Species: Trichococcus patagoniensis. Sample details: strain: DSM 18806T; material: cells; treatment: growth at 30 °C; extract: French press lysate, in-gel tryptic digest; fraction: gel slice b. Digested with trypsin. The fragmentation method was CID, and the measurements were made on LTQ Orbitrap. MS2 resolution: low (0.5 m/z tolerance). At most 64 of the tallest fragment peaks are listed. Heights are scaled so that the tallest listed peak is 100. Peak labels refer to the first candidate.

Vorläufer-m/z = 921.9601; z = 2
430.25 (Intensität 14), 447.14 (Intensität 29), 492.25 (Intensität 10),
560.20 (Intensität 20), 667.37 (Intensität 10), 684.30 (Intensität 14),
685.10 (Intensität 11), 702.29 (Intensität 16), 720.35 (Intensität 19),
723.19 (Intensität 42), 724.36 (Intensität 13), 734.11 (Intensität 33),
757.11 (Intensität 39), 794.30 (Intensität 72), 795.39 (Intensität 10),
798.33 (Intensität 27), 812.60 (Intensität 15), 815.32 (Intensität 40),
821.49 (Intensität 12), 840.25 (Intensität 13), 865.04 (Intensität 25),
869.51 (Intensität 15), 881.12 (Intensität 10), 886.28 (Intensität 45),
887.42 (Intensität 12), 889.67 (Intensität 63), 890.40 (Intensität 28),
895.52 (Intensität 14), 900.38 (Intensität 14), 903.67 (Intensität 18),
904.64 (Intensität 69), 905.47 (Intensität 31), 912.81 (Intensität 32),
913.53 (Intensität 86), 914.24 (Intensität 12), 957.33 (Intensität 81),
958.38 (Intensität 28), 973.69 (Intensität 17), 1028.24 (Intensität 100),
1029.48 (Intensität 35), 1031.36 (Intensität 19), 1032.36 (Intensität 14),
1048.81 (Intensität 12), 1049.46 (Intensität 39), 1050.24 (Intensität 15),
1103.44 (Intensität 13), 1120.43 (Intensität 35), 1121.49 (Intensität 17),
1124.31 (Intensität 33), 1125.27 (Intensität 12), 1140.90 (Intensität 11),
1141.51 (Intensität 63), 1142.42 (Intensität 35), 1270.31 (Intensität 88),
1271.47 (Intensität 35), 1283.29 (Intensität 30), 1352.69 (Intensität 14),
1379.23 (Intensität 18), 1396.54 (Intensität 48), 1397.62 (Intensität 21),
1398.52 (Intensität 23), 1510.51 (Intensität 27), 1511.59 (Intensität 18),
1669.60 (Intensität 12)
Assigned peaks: y3 at 447.14 | y4 at 560.20 | y5 at 723.19 | y6 at 794.30 | y7 at 957.33 | y8 at 1028.24 | y9 at 1141.51 | y11 at 1398.52 | y12²⁺ at 757.11 | y13²⁺ at 821.49 | y14²⁺ at 865.04 | b6 at 702.29 | b7 at 815.32 | b8 at 886.28 | b9 at 1049.46 | b10 at 1120.43 | b12 at 1396.54 | b13 at 1510.51 | b6-H2O at 684.30 | b7-NH3 at 798.33 | b9-H2O at 1031.36 | b10-NH3 at 1103.44 | precursor-H2O²⁺ at 912.81 | y5 M+1 at 724.36 | y6 M+1 at 795.39 | b8 M+1 at 887.42 | y7 M+1 at 958.38 | b10 M+1 at 1121.49 | y9 M+1 at 1142.42 | b12 M+1 at 1397.62 | b13 M+1 at 1511.59
Likeliest peptide: NSENKELAYAYINWK
Conf.: 99%
Modified residues: none
Molecular formula: C84H123N21O26
Calculated mass: 1841.8948 Da
Cleavages seen: 12 of 14
Source protein: Putative spermidine/putrescine transport system substrate-binding protein (C8U37_11317, A0A2T5IIH0)
Protein positions: 277-291
Measured neutral mass: 1841.906 Da